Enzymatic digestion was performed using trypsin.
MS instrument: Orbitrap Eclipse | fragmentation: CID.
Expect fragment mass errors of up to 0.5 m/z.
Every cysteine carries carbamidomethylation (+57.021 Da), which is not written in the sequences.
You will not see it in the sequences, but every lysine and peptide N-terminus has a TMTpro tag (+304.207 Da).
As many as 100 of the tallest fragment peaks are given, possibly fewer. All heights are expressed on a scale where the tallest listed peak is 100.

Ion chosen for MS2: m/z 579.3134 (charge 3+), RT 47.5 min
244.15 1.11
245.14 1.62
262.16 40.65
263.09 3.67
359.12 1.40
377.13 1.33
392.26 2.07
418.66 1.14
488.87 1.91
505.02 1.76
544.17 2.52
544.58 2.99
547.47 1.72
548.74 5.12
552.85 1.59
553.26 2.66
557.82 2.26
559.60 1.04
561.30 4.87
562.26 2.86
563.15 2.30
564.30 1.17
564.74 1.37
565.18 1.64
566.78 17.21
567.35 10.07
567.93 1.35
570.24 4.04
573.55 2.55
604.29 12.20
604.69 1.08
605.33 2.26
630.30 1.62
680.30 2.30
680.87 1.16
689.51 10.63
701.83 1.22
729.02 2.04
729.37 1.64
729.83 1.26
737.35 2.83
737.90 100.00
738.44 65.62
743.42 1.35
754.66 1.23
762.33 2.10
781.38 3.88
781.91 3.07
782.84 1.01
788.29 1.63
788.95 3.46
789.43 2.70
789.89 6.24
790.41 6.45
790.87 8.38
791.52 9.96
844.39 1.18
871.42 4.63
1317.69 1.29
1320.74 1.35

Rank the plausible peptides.
SPDGTITLNRDSR
Probability: 99%

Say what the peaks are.
262.16,y2
566.78,y10++
392.26,b1
604.29,b3
762.33,b5
680.30,b10++
737.90,b11++
781.38,b12++
557.82,y10-H2O++
729.02,b11-H2O++
573.55,p-H2O+++

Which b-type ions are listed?
b1, b3, b5, b10, b11 and b12.

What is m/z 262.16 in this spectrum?
It is y2 at m/z 262.16: the last 2 residues (SR), charge 1+.

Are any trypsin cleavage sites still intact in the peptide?
1, C-terminal to R10.